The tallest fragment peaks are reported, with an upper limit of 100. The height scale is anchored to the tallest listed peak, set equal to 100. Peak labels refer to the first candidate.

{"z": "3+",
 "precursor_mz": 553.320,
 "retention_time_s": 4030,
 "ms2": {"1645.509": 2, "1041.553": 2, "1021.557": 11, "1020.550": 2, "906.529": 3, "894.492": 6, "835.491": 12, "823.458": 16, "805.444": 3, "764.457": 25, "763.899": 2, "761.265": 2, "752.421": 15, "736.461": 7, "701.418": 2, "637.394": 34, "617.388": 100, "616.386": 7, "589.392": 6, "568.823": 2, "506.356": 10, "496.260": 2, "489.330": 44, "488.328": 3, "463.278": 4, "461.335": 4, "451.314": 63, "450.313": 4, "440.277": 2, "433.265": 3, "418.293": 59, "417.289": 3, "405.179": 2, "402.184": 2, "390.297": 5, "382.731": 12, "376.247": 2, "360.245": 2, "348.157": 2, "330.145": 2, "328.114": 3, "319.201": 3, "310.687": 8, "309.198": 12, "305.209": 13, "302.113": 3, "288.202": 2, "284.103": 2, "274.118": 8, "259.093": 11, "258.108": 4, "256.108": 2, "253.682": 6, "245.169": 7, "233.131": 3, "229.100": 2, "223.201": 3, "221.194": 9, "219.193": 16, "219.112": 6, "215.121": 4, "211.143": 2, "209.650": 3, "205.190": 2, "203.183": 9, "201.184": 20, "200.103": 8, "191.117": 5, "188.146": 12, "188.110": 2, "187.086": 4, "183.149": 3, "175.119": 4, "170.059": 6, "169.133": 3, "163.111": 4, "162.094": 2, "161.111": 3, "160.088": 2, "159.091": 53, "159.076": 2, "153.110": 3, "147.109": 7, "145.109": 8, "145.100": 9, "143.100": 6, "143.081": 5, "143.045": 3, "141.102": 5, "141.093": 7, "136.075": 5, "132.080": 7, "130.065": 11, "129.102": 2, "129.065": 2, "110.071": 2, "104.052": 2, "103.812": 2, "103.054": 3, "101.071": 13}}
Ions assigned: 101.071 = Q immonium, 143.081 = AA internal, 159.091 = W immonium, 191.117 = FA-CO internal, 200.103 = AQ internal, 219.112 = FA internal, 258.108 = AAD internal, 274.118 = DW-CO internal, 302.113 = DW internal, 305.209 = tag ion, 310.687 = y2-NH3++, 319.201 = y2++, 390.297 = a1, 418.293 = b1, 451.314 = y1, 461.335 = a2, 489.330 = b2, 589.392 = a3, 617.388 = b3, 637.394 = y2, 736.461 = a4, 752.421 = y3, 764.457 = b4, 805.444 = y4-H2O, 823.458 = y4, 835.491 = b5, 894.492 = y5, 906.529 = b6, 1021.557 = b7, 1041.553 = y6
Putative peptide: [iTRAQ8plex]-LAQFAADWK[iTRAQ8plex]
Match confidence: very high
Modifications: an iTRAQ 8-plex tag on the N-terminus and an iTRAQ 8-plex tag on K9
Calculated monoisotopic mass: 1656.9449 Da
Intensity explained: 63%
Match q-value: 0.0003
Observed mass: 1656.938 Da

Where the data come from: Sampled organism(s): Triticum aestivum. Experimental condition: strain: near-isogenic line pair qDSI.4B.1-8; material: flag leaf; time: 7 days after anthesis; fraction: 8. The proteins had been digested by trypsin. Instrument of acquisition: Q Exactive HF.